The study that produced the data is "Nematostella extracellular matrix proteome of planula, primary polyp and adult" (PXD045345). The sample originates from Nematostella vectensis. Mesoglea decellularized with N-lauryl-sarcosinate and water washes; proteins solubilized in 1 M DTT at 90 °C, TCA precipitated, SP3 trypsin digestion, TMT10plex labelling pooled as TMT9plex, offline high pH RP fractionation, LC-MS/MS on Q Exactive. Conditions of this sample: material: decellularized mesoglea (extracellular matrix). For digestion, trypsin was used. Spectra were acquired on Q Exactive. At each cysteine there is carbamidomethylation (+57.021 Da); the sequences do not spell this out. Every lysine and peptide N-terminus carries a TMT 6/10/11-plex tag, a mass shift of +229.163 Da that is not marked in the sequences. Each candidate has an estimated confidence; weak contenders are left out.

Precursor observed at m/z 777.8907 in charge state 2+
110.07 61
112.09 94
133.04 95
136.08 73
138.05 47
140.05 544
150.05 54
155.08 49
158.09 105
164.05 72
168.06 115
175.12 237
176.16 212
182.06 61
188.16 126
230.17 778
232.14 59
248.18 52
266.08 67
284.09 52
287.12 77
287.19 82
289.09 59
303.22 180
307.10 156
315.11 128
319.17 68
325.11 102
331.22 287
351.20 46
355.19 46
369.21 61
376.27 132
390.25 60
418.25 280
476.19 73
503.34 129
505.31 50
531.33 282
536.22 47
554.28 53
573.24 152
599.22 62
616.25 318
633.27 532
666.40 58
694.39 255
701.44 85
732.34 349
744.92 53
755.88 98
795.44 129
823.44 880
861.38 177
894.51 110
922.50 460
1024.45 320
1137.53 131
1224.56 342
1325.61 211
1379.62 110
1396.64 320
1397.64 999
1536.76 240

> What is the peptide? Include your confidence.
{"TSLYEVPGCSGR": "secure"}

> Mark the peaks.
m/z 175.12: y1 +R
m/z 232.14: y2 +G
m/z 319.17: y3 +S
m/z 536.22: y5 +GC
m/z 633.27: y6 +P
m/z 732.34: y7 +V
m/z 861.38: y8 +E
m/z 1024.45: y9 +Y
m/z 1137.53: y10 +L
m/z 1224.56: y11 +S
m/z 331.22: b1 +T
m/z 418.25: b2 +S
m/z 531.33: b3 +L
m/z 694.39: b4 +Y
m/z 823.44: b5 +E
m/z 922.50: b6 +V
m/z 158.09: y1-NH3
m/z 616.25: y6-NH3
m/z 303.22: a1
m/z 390.25: a2
m/z 503.34: a3
m/z 666.40: a4
m/z 795.44: a5
m/z 894.51: a6
m/z 155.08: internal-PG
m/z 315.11: internal-PGC
m/z 112.09: imm. R-NH3
m/z 133.04: imm. C(cam)
m/z 136.08: imm. Y
m/z 230.17: intact tag

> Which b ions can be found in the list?
b1, b2, b3, b4, b5 and b6.